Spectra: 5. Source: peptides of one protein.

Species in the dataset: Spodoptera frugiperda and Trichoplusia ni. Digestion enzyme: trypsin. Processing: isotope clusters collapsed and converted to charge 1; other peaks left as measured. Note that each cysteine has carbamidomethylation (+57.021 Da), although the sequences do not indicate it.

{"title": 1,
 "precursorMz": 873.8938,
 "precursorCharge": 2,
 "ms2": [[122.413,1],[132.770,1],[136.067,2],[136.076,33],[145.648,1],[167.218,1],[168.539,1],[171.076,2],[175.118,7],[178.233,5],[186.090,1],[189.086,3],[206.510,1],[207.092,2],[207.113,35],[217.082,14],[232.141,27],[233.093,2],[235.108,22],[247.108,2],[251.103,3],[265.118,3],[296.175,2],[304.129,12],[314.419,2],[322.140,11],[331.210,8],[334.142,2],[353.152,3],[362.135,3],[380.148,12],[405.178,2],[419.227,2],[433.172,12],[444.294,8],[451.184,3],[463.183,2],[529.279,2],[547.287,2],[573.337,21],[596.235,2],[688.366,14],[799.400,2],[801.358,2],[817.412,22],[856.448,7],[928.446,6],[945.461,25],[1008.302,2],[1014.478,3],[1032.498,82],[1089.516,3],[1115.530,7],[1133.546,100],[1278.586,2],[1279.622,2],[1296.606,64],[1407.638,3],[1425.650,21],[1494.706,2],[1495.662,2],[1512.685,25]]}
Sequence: AYSEYTSQEDELVGR
Chance of being right: 99%
Alternatives: none
Ions assigned:
1133.546,y10
1032.498,y9
1296.606,y11
207.113,a2
136.076,Imm-Y
232.141,y2
945.461,y8
1512.685,y13
817.412,y7
235.108,b2
573.337,y5
1425.650,y12
688.366,y6
217.082,int. SE
380.148,int. YSE
433.172,b4-H2O
304.129,b3-H2O
322.140,b3
331.210,y3
444.294,y4
1115.530,y10-H2O
175.118,y1
928.446,y8-NH3
265.118,int. YT
451.184,b4
362.135,int. YSE-H2O
189.086,int. TS
251.103,int. YS
1407.638,y12-H2O
1014.478,y9-H2O
1495.662,y13-NH3
233.093,int. YS-H2O
247.108,int. YT-H2O
799.400,y7-H2O
596.235,b5-H2O
171.076,int. TS-H2O

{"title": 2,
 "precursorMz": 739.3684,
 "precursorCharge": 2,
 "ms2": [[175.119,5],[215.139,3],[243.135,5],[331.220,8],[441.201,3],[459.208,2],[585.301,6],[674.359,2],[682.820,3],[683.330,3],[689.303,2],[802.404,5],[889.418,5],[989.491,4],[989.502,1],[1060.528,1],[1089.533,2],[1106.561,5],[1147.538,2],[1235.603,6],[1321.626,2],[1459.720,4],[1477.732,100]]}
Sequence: LEESISIMEDRR
Chance of being right: 99%
Alternatives: none
Ions assigned:
1477.732,precursor
331.220,y2
1235.603,y10
243.135,b2
889.418,y7-NH3
175.119,y1
1106.561,y9
441.201,b4-H2O
215.139,a2
1089.533,y9-NH3
459.208,b4
689.303,y5-NH3

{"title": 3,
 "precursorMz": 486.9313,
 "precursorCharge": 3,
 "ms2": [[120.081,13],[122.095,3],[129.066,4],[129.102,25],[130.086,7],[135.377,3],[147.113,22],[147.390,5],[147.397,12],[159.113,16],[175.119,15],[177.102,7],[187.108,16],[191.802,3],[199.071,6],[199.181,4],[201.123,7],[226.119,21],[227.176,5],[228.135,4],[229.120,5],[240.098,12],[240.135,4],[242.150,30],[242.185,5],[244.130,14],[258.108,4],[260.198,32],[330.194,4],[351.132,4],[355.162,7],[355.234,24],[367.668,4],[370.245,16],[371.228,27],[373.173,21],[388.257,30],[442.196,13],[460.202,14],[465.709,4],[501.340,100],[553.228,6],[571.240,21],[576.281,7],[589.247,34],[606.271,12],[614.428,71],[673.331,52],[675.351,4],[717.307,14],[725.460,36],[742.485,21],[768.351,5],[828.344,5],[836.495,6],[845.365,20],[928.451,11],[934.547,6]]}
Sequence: DKESEQQLLQLK
Chance of being right: 99%
Alternatives: none
Ions assigned:
501.340,y4
614.428,y5
725.460,y6-NH3
589.247,b5
260.198,y2
242.150,int. QL
388.257,y3
371.228,y3-NH3
129.102,y1-H2O
355.234,int. QLL
147.113,y1
373.173,b3
226.119,b2-H2O
571.240,b5-H2O
742.485,y6
845.365,b7
370.245,y3-H2O
717.307,b6
244.130,b2
460.202,b4
442.196,b4-H2O
240.098,int. EQ-H2O
355.162,b3-H2O
130.086,y1-NH3
227.176,int. LL
242.185,y2-H2O
828.344,b7-NH3
199.181,int. LL-CO
258.108,int. EQ

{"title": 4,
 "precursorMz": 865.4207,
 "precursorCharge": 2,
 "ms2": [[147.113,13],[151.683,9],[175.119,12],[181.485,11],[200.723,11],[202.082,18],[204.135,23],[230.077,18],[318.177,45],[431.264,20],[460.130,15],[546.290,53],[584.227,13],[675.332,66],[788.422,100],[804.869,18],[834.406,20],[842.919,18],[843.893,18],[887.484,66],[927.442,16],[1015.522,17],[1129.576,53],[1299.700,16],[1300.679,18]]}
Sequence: SNNDGLNQVIEDLNGK
Chance of being right: 99%
Alternatives: none
Ions assigned:
788.422,y7
675.332,y6
887.484,y8
1129.576,y10
546.290,y5
318.177,y3
204.135,y2
431.264,y4
230.077,int. ND
202.082,b2
1015.522,y9
1299.700,y12
584.227,b6-NH3
147.113,y1

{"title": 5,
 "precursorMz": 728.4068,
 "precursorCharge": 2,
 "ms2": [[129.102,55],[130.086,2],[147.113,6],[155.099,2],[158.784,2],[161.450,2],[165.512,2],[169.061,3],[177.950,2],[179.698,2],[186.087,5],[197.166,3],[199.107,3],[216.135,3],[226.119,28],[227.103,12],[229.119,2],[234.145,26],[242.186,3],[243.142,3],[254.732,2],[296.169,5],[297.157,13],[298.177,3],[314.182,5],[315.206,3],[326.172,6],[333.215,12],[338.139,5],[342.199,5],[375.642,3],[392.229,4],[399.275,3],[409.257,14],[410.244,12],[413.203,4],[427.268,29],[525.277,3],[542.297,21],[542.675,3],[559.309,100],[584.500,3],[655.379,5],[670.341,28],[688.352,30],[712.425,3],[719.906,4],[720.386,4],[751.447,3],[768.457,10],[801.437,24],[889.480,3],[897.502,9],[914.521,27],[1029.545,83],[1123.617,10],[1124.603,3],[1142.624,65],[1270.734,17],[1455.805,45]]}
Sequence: ANKLDLIEPEVSK
Chance of being right: 99%
Alternatives: none
Ions assigned:
559.309,y5
1029.545,y9
1142.624,y10
129.102,y1-H2O
1455.805,precursor
688.352,y6
427.268,b4
670.341,y6-H2O
914.521,y8
234.145,y2
801.437,y7
542.297,b5
1270.734,y11
409.257,b4-H2O
297.157,b3-NH3
333.215,y3
410.244,b4-NH3
227.103,int. EP
768.457,b7
1123.617,b10
897.502,b8
326.172,int. PEV
147.113,y1
655.379,b6
186.087,b2
296.169,b3-H2O
314.182,b3
413.203,int. PEVS
719.906,precursor-NH3++
315.206,y3-H2O
751.447,b7-NH3
216.135,y2-H2O
242.186,int. KL
1124.603,y10-H2O
199.107,int. EP-CO
169.061,b2-NH3
525.277,b5-NH3
399.275,a4
130.086,y1-NH3
229.119,int. LD

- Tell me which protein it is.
  Protein lava lamp-like (LOC113508037, A0A7E5X0V2, Trichoplusia ni).